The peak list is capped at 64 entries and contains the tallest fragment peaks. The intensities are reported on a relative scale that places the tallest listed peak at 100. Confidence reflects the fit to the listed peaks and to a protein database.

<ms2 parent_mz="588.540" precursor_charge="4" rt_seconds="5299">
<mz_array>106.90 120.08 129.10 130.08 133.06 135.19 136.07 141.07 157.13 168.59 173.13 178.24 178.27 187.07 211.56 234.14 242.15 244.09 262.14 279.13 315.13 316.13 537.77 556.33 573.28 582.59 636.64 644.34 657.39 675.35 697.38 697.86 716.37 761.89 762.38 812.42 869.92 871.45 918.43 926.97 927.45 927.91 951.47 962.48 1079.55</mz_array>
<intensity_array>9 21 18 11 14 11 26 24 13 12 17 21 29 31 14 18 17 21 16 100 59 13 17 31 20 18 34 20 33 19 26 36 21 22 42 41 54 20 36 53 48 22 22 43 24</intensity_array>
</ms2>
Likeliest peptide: ADQLANDTENSLKEFEGKVDK
How sure: confident, 99%
Mods: none
Chemical formula: C99H159N27O39
Calculated mass: 2350.1288 Da
Intensity explained: 36%
Bond coverage: 10 of 20
Residues whose order the peaks leave open: A1-D2, N10-K13, E14-V19, D20-K21
Fragment assignments:
120.08  F immonium
130.08  y1-NH3
187.07  b2
262.14  y2
315.13  b3
697.38  y12++
761.89  y13++
812.42  y14++
869.92  y15++
918.43  y16-NH3++
926.97  y16++
951.47  y8
962.48  y17++

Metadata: Recorded for this sample: organism: Saccharomyces cerevisiae. The protease used was trypsin. Precursor fragmentation: HCD.